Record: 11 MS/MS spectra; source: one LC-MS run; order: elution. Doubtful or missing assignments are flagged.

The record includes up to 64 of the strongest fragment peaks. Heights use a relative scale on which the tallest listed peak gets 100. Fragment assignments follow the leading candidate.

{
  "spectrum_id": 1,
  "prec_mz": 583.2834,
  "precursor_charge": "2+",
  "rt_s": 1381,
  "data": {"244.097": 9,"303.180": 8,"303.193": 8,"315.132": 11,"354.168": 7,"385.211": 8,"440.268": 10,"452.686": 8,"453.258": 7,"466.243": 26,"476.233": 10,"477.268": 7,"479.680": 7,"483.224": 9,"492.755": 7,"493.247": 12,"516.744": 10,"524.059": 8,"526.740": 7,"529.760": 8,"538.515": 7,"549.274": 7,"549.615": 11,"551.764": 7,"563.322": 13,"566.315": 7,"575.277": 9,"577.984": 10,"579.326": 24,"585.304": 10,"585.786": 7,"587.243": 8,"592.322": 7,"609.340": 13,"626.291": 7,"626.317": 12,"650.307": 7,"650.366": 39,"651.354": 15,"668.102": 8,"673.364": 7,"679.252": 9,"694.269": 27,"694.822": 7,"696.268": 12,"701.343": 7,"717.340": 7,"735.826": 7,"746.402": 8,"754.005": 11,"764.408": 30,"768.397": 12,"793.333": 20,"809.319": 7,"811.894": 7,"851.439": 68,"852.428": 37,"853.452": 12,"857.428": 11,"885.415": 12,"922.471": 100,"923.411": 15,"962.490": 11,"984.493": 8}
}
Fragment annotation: y3 = 303.180, y4 = 466.243, y5 = 579.326, y6 = 650.366, y7 = 764.408, y8 = 851.439, y9 = 922.471, b2 = 244.097, b3 = 315.132, b6 = 587.243
Suggested sequence: (+57.02)-DAASNALYGAR
Match confidence: 65%
Alternative assignments: something unlisted (35%)

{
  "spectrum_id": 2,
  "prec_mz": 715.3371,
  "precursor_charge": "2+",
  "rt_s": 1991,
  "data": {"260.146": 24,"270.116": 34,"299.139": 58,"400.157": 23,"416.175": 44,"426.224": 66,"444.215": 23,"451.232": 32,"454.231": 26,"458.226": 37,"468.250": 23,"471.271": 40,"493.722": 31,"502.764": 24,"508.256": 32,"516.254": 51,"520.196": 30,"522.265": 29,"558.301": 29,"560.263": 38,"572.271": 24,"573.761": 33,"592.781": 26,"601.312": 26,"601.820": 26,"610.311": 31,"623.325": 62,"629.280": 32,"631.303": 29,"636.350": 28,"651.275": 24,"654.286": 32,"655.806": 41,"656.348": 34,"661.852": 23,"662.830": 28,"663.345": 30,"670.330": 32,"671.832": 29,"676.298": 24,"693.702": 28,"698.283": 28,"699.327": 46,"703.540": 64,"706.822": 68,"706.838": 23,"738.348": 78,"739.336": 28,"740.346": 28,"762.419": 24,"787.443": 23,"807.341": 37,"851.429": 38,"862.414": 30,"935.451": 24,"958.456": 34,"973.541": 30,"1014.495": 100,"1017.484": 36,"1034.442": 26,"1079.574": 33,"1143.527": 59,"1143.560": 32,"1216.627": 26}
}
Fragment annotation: y4 = 522.265, y5 = 623.325, y6 = 738.348, y7 = 851.429, y7 2+ = 426.224, y8 = 1014.495, y9 = 1143.527, y9 2+ = 572.271, b4 = 416.175, b7 = 807.341, precursor-NH3 2+ = 706.822
Suggested sequence: NTAEYIDTIM(+15.99)SR
Match confidence: 75%
Alternative assignments: something unlisted (25%)

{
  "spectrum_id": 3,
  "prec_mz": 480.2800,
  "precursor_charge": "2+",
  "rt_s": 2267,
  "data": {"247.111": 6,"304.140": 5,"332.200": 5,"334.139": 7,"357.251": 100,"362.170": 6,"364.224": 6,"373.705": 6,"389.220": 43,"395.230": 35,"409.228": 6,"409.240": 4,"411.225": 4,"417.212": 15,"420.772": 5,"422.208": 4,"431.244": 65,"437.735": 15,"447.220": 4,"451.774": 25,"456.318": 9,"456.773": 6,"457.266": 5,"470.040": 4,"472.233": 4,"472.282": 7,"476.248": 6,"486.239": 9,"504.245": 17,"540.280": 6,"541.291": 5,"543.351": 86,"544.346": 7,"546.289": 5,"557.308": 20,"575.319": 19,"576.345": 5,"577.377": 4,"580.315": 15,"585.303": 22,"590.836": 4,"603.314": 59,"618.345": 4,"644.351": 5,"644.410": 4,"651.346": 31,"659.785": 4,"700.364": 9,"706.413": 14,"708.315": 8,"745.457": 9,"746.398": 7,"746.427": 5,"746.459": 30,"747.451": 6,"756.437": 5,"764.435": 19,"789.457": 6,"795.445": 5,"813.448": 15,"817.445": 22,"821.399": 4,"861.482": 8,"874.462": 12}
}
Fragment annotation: y3 = 357.251, y4 = 456.318, y5 = 543.351, y6 = 706.413, y7 = 789.457, y7 2+ = 395.230, y8 2+ = 451.774, b4 = 417.212, b5 = 504.245, b6 = 603.314, b7 = 700.364, b8 = 813.448, b5-H2O = 486.239, b6-H2O = 585.303, b8-H2O = 795.445, a4 = 389.220, a5 = 476.248, a6 = 575.319, internal-T(-18.01)YS = 334.139
Suggested sequence: GLT(-18.01)YSVPLK
Match confidence: 90%
Calculated mass: 958.5488 Da
Precursor error: -3.5 ppm
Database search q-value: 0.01

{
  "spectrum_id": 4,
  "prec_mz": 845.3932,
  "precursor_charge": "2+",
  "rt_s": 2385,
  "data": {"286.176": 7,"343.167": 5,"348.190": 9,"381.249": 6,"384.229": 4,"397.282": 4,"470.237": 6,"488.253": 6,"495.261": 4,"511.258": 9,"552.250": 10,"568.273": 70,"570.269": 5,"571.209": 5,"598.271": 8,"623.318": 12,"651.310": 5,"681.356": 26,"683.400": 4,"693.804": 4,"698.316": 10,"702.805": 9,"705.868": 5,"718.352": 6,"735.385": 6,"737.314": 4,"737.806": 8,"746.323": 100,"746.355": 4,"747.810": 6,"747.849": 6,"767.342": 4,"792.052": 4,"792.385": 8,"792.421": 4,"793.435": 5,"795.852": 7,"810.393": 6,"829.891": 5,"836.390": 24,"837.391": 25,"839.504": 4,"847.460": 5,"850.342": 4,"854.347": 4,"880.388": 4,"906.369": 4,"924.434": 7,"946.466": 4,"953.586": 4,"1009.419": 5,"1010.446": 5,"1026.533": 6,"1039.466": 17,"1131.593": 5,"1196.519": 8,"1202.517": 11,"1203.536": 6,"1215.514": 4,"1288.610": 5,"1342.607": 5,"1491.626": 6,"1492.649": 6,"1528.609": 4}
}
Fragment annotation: y3 = 348.190, y4 = 511.258, y5 = 568.273, y6 = 681.356, y7 = 810.393, y8 = 924.434, y9 = 1039.466, y10 = 1202.517, y11 2+ = 702.805, y12 = 1491.626, y12 2+ = 746.323, y13 2+ = 795.852, b3 = 286.176, b4 = 488.253, b5 = 651.310, b7 = 880.388, b8 = 1009.419, b11 = 1342.607, y7-H2O = 792.385, y11-H2O 2+ = 693.804, y12-H2O 2+ = 737.314, y12-NH3 2+ = 737.806, b4-H2O = 470.237, a5 = 623.318, precursor-H2O 2+ = 836.390
Suggested sequence: VVSW(+15.99)YDNEIGYSNK
Match confidence: 90%
Calculated mass: 1688.7682 Da
Precursor error: +2.1 ppm
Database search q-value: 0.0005

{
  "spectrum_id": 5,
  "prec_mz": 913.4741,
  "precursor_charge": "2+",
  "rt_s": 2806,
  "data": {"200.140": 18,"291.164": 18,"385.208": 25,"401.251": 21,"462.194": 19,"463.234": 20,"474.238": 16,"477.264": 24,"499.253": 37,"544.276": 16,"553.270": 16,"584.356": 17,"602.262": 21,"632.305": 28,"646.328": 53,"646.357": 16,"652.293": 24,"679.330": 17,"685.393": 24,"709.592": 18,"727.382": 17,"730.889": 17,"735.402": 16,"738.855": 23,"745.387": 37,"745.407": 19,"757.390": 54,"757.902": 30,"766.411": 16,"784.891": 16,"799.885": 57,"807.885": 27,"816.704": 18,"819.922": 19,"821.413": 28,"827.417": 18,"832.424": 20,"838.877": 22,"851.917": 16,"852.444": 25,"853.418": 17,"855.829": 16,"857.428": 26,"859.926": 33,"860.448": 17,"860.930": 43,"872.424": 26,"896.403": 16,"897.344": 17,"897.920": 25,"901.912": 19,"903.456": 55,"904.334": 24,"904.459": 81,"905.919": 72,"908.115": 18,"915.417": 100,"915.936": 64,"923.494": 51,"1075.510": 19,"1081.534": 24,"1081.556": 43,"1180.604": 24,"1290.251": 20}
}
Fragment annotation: y3 = 291.164, y5 = 477.264, y8 = 852.444, y9 = 923.494, y11 = 1081.556, y12 = 1180.604, y17 2+ = 821.413, b4 = 385.208, b6 = 499.253, b7 = 646.328, b8 = 745.387, b9 = 832.424, b10 = 903.456, b8-H2O = 727.382, precursor-H2O 2+ = 904.459
Suggested sequence: IAEAGGFVSAAIFS(+27.99)SVSGK
Match confidence: 75%
Alternative assignments: IAEAGGFVSAAIFSSVSGK(+27.99) (5%); IAEAGGFVSAAIFSS(+27.99)VSGK (5%); something unlisted (15%)

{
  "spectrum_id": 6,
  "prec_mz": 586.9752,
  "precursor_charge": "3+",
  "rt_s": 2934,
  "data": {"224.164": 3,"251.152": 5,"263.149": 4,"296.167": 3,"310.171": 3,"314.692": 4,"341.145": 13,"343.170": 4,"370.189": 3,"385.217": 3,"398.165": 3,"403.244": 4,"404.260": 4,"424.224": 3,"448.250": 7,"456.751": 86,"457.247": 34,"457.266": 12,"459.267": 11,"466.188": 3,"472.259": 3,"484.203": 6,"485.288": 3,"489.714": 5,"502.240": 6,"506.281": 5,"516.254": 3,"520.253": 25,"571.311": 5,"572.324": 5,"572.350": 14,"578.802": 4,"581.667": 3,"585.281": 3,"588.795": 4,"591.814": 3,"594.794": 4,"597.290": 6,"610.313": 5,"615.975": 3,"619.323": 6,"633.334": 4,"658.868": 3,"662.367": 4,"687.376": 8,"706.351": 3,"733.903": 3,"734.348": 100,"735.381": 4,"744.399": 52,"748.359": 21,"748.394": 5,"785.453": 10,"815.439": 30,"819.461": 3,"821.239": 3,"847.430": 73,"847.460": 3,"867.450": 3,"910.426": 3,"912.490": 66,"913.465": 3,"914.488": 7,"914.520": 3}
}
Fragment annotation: no ion series assigned
Suggested sequence: unassigned

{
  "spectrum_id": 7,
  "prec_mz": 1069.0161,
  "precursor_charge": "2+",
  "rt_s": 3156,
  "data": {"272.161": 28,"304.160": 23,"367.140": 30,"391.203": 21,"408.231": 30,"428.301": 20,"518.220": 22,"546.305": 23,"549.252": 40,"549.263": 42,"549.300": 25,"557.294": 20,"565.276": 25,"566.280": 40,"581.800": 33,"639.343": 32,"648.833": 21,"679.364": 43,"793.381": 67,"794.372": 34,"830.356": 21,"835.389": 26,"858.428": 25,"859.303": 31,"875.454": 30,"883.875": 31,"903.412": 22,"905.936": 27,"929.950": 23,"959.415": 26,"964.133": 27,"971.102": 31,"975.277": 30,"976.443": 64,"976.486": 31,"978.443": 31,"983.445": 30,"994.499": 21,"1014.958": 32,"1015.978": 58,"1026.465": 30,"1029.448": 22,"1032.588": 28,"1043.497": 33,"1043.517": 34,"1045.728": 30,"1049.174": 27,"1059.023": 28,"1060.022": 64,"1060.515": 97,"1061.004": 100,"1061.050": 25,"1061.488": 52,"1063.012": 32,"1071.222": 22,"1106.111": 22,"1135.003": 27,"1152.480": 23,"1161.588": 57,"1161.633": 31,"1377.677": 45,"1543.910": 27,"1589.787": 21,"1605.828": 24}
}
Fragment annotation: y2 = 304.160, y4 = 565.276, y6 = 793.381, y10 = 1161.588, y12 = 1377.677, b3 = 272.161, b5 = 549.263, b9 = 976.443, y8-NH3 = 976.486, b9-NH3 = 959.415, precursor-H2O 2+ = 1060.022, precursor-NH3 2+ = 1060.515
Suggested sequence: IGTYNPNTN(+0.98)PATVDLNFER
Match confidence: 60%
Alternative assignments: something unlisted (40%)

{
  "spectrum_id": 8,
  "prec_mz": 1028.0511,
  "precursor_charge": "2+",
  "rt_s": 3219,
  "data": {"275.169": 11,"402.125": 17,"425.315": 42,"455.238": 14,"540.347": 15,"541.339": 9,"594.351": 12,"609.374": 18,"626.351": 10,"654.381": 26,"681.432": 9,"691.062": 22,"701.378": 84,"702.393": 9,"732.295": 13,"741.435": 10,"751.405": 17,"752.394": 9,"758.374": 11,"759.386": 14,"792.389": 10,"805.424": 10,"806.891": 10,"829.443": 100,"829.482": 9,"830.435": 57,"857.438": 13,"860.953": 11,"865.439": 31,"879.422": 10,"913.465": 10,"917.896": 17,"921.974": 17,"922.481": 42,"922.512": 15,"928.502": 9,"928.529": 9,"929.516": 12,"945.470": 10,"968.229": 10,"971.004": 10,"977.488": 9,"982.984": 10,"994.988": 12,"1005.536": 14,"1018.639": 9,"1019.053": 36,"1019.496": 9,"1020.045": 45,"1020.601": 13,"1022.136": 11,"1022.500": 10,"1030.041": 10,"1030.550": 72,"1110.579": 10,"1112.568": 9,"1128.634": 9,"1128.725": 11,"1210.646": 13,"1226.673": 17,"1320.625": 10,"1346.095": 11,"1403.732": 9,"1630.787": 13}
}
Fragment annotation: y3 = 275.169, y7 = 701.378, y9 = 829.443, y10 = 928.502, y12 = 1128.634, y16 2+ = 758.374, y17 = 1630.787, y18 2+ = 865.439, y19 2+ = 921.974, b4 = 425.315, b5 = 540.347, b6 = 654.381, b12 = 1226.673, y17-H2O 2+ = 806.891, y19-NH3 2+ = 913.465, b7-H2O = 751.405, b7-NH3 = 752.394, b11-NH3 = 1110.579, precursor-H2O 2+ = 1019.053, internal-DNN(+0.98)G = 402.125
Suggested sequence: VLLVDNN(+0.98)GTVTVGAPTVEGAK
Match confidence: 70%
Alternative assignments: something unlisted (30%)

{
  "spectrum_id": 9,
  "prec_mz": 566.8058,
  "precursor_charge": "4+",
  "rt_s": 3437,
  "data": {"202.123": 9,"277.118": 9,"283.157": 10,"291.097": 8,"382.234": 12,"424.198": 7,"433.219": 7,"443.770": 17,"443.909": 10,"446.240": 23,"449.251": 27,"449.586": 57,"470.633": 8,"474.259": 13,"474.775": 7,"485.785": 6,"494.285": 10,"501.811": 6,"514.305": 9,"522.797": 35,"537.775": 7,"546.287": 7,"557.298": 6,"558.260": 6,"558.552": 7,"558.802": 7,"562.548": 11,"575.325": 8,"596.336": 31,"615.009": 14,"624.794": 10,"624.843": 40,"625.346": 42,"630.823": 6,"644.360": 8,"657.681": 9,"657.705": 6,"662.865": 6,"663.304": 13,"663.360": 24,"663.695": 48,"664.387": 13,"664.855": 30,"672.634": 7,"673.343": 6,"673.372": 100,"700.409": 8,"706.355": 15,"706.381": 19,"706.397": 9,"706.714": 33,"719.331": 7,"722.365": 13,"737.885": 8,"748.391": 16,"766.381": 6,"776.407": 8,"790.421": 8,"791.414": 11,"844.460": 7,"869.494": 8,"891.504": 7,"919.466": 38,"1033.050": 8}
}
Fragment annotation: y8 2+ = 443.770, y9 2+ = 494.285, y10 2+ = 522.797, y11 2+ = 596.336, y12 2+ = 624.843, y13 2+ = 673.372, y13 3+ = 449.251, y14 2+ = 737.885, y18 3+ = 663.360, y19 3+ = 706.381, b2 = 277.118, b6 = 790.421, b7 = 919.466, y8-NH3 = 869.494, y13-NH3 2+ = 664.855, precursor-NH3 4+ = 562.548, internal-EFR = 433.219, y12 2+ isotope = 625.346, y18 3+ isotope = 663.695, y19 3+ isotope = 706.714
Suggested sequence: FEFRPLEPGFGTTVGNALRR
Match confidence: 40%
Alternative assignments: something unlisted (60%)

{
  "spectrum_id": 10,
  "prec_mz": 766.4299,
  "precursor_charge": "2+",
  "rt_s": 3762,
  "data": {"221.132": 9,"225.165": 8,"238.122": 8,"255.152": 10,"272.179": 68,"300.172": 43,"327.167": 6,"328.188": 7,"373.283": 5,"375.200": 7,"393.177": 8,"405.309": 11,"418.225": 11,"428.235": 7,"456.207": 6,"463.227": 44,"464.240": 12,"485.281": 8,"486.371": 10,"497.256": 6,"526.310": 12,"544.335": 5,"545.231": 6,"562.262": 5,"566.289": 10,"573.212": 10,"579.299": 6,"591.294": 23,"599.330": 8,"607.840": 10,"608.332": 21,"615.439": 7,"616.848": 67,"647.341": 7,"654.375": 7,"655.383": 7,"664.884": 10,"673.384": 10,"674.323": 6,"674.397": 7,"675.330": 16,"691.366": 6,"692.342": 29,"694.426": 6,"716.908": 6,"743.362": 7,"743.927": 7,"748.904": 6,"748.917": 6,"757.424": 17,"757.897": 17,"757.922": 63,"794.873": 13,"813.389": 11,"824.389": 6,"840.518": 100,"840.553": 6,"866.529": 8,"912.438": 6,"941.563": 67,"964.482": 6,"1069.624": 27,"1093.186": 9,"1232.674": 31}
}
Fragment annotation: y3 = 373.283, y4 = 486.371, y7 = 840.518, y8 = 941.563, y9 = 1069.624, y10 = 1232.674, y10 2+ = 616.848, y11 2+ = 673.384, b2 = 300.172, b3 = 463.227, b4 = 591.294, b5 = 692.342, y9-H2O 2+ = 526.310, y10-H2O 2+ = 607.840, y10-NH3 2+ = 608.332, y11-NH3 2+ = 664.884, b5-H2O = 674.323, a2 = 272.179, precursor-H2O 2+ = 757.424, precursor-NH3 2+ = 757.922, internal-QTP = 327.167, internal-YQT = 393.177, internal-QTPE = 456.207
Suggested sequence: WLYQTPEQILIK
Match confidence: 99%
Calculated mass: 1530.8446 Da
Precursor error: +0.4 ppm
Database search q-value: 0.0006

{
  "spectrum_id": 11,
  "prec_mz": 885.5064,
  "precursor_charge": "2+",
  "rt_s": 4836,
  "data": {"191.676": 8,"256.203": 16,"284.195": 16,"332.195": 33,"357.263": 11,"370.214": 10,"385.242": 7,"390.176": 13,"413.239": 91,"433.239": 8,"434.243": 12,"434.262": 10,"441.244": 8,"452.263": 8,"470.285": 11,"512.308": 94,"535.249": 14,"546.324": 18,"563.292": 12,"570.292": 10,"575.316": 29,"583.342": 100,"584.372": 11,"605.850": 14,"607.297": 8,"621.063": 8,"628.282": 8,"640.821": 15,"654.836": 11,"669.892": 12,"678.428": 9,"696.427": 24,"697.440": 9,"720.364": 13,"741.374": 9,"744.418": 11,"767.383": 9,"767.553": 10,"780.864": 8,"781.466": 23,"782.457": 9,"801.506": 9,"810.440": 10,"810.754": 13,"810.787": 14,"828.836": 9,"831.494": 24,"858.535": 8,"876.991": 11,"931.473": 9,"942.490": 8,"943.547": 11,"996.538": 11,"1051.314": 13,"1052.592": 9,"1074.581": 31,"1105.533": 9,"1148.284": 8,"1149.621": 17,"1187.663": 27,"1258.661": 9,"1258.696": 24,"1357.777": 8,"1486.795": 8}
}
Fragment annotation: y3 = 332.195, y4 = 433.239, y5 = 546.324, y8 = 831.494, y10 = 1074.581, y11 = 1187.663, y12 = 1258.696, y13 = 1357.777, y14 = 1486.795, b2 = 284.195, b3 = 413.239, b4 = 512.308, b5 = 583.342, b6 = 696.427, b9 = 1052.592, b6-H2O = 678.428, a2 = 256.203, a3 = 385.242, precursor-NH3 2+ = 876.991
Suggested sequence: (+57.02)-IIEVAINELTAITGQK
Match confidence: 75%
Alternative assignments: something unlisted (25%)

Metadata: Protein cleavage by trypsin. The instrument was timsTOF Pro.